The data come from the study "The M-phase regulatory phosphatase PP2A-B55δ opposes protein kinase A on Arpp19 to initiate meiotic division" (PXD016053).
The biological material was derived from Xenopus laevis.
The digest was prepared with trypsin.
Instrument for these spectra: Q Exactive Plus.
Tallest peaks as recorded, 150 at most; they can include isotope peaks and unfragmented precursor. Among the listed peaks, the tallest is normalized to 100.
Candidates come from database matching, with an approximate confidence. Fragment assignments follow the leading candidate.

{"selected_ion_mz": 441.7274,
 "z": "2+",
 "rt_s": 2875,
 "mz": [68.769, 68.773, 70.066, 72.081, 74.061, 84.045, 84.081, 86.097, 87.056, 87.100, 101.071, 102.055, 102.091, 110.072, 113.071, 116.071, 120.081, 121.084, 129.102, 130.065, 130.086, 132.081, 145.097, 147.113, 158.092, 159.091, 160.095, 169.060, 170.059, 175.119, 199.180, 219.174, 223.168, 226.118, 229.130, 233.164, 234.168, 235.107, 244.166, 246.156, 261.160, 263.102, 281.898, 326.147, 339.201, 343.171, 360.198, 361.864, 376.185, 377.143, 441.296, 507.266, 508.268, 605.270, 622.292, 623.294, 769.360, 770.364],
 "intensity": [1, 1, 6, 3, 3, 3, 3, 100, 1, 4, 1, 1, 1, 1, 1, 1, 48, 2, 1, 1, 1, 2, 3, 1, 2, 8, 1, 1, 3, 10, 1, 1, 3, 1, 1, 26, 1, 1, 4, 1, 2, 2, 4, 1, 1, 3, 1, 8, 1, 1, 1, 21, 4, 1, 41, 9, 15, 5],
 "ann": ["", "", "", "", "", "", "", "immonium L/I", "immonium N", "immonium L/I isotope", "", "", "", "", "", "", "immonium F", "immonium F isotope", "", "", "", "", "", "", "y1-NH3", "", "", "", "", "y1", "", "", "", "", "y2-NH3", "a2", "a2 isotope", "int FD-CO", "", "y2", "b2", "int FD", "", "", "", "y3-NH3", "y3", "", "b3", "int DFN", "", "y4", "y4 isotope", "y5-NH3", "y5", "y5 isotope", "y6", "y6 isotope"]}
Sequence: LFDFNAR
Probability: 0.99
Other possibilities: none in contention
Modified residues: none
Explained intensity: 81%
Backbone bonds with an ion: 6 of 6
Protein's organism: Xenopus laevis
Order taken from the database: none